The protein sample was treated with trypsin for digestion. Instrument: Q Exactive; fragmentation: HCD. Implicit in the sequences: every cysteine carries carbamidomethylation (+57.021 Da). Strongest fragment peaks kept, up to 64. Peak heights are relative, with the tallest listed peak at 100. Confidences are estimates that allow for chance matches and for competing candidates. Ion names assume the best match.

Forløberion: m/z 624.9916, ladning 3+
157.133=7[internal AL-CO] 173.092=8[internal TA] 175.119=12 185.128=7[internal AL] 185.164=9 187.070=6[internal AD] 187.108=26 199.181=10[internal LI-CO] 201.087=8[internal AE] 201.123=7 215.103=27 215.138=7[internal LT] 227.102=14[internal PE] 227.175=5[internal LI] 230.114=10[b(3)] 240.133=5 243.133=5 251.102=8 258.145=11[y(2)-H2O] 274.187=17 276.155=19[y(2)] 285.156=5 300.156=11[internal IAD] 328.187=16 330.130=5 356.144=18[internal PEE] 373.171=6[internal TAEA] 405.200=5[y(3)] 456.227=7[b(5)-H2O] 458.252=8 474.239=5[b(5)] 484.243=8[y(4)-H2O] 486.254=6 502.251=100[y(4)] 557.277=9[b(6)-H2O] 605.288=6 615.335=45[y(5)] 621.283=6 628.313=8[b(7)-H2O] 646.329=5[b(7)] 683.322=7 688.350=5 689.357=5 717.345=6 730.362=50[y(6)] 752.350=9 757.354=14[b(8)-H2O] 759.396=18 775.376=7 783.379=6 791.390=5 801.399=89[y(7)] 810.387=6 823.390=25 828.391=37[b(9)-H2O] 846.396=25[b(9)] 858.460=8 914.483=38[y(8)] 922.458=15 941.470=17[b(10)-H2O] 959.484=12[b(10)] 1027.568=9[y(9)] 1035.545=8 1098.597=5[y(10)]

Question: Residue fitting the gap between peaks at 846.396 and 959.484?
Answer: Measured gap 113.088 versus residue mass 113.084: a match to leucine or isoleucine (L/I).

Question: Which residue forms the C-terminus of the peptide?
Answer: Lysine, K.

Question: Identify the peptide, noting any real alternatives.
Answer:
1) AGTMLTAEALIADLPEEK, 0.99